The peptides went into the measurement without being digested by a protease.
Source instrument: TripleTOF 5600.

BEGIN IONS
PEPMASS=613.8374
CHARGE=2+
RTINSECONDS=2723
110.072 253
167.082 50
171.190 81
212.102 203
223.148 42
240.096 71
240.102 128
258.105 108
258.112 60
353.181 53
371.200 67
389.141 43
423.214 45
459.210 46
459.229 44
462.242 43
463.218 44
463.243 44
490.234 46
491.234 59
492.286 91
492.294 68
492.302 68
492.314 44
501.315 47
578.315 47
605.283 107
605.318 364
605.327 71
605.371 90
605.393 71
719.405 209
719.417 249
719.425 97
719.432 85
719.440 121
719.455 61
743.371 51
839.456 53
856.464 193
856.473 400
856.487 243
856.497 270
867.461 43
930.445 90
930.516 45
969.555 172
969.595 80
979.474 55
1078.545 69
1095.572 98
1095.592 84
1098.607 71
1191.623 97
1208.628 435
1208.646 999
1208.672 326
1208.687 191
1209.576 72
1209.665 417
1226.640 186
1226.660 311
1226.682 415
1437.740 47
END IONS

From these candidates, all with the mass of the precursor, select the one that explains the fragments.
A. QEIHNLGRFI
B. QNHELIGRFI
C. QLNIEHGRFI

Chosen: A (QEIHNLGRFI). For the b and y ions, the match counts are 8 for A, 4 for B and 3 for C.

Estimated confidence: 0.99
Peak identities:
110.07	H immonium
240.10	b2-H2O
258.11	b2
353.18	b3-H2O
490.23	b4-H2O
491.23	b4-NH3
492.29	y4
605.32	p-NH3²⁺
605.37	y5
719.42	y6
839.46	y7-NH3
856.47	y7
969.56	y8
1078.55	b9-NH3
1095.57	b9
1098.61	y9
1226.66	p